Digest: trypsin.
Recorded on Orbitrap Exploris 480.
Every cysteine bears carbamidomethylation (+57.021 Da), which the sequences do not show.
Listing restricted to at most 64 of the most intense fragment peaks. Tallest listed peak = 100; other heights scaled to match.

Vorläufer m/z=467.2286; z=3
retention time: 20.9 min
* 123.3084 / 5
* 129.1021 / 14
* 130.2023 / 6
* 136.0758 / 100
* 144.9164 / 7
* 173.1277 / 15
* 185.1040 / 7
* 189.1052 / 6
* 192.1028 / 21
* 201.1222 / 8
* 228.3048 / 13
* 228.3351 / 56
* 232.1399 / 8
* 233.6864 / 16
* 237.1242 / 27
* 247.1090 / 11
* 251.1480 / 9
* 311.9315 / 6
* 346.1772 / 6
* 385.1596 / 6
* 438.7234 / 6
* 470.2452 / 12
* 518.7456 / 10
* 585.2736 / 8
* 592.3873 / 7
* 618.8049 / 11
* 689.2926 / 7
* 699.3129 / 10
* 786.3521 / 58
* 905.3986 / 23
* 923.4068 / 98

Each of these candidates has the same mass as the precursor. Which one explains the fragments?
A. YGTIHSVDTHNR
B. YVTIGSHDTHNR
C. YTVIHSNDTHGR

C fits best.

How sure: 99%
Peak annotations: 136.0758 Imm-Y, 173.1277 int TV-CO, 185.1040 y3^2, 201.1222 int TV, 232.1399 y2, 237.1242 a2, 247.1090 b2-H2O, 251.1480 int IH, 346.1772 b3-H2O, 385.1596 y7-NH3^2, 470.2452 y4, 518.7456 y9^2, 585.2736 y5, 618.8049 y11^2, 699.3129 y6, 786.3521 y7, 905.3986 y8-H2O, 923.4068 y8